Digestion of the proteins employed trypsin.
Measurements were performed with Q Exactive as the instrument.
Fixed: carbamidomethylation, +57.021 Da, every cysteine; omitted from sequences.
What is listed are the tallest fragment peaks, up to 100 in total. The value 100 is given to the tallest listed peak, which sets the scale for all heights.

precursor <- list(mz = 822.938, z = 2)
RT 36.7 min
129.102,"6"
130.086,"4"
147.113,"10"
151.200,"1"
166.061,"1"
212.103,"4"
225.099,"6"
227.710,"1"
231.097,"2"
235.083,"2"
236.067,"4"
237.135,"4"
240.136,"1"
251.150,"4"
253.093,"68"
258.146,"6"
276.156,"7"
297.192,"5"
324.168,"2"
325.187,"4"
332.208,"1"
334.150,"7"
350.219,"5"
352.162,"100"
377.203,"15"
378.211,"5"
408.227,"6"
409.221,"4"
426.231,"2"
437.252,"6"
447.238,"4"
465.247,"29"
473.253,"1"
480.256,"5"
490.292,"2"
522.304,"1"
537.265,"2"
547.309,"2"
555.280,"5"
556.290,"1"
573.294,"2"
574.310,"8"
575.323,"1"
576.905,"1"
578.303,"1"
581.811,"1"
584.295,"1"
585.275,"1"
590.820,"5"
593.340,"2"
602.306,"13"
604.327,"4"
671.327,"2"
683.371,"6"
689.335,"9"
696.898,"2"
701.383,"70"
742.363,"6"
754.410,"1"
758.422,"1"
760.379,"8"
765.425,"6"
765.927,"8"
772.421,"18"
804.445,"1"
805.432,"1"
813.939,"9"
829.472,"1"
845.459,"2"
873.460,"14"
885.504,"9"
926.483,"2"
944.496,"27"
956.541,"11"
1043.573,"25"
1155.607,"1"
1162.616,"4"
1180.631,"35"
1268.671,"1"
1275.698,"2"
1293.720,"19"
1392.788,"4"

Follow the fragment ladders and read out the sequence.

Charge 2+ and m/z 822.938 put the neutral mass of the precursor at 1643.861 Da.

y series, reading in from the C-terminus, initial value water plus a proton (19.018):
y1 147.113: +128.095 = K
y2 276.156: +129.043 = E
y3 377.203: +101.047 = T
y4 490.292: +113.089 = L/I
y5 547.309: +57.017 = G
y6 604.327: +57.018 = G
y7 701.383: +97.056 = P
y8 772.421: +71.038 = A
y9 885.504: +113.083 = L/I
y10 956.541: +71.037 = A
y11 1043.573: +87.032 = S
y12 1180.631: +137.058 = H
y13 1293.720: +113.089 = L/I
y14 1392.788: +99.068 = V
Taking the last y ion from MH+ leaves 252.08 = perhaps D + H (order unknown)

From a start of one proton (1.007), the b ions read from the N-terminal end:
b2 253.093: +252.086 = perhaps D + H (order unknown)
b3 352.162: +99.069 = V
b4 465.247: +113.085 = L/I
b5 602.306: +137.059 = H
b6 689.335: +87.029 = S
b7 760.379: +71.044 = A
b8 873.460: +113.081 = L/I
b9 944.496: +71.036 = A
b 1268.671: +324.175 = an open gap
Between the last b ion and the whole peptide (MH+ - H2O): 358.19 = an open gap

That gives [252.086 Da]VLHSALAPGGLTEK; these steps do not settle the rest. I and L are not distinguished.

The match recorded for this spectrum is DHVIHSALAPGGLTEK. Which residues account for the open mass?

Gap 252.086 -> DH (252.086)
Its calculated mass is 1643.863 Da, and the precursor gives 1643.861.

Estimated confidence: secure, 99%
Peak labels:
147.113: y1 +K
276.156: y2 +E
377.203: y3 +T
490.292: y4 +L
547.309: y5 +G
604.327: y6 +G
701.383: y7 +P
772.421: y8 +A
885.504: y9 +L
956.541: y10 +A
1043.573: y11 +S
1180.631: y12 +H
590.820: y12(2+)
1293.720: y13 +I
1392.788: y14 +V
696.898: y14(2+)
765.425: y15(2+) +H
253.093: b2 +DH
352.162: b3 +V
465.247: b4 +I
602.306: b5 +H
689.335: b6 +S
760.379: b7 +A
873.460: b8 +L
944.496: b9 +A
578.303: b12(2+) +PGG
1268.671: b13 +L
129.102: y1-H2O
130.086: y1-NH3
258.146: y2-H2O
683.371: y7-H2O
754.410: y8-H2O
1162.616: y12-H2O
581.811: y12-H2O(2+)
1275.698: y13-H2O
235.083: b2-H2O
334.150: b3-H2O
447.238: b4-H2O
584.295: b5-H2O
671.327: b6-H2O
742.363: b7-H2O
926.483: b9-H2O
225.099: a2
324.168: a3
437.252: a4
574.310: a5
845.459: a8
813.939: precursor-H2O(2+)
212.103: int PGG
231.097: int TE
237.135: int HV
251.150: int IH
325.187: int PGGL
350.219: int HVI
409.221: int IHSA
555.280: int PGGLTE
765.927: y15(2+) 13C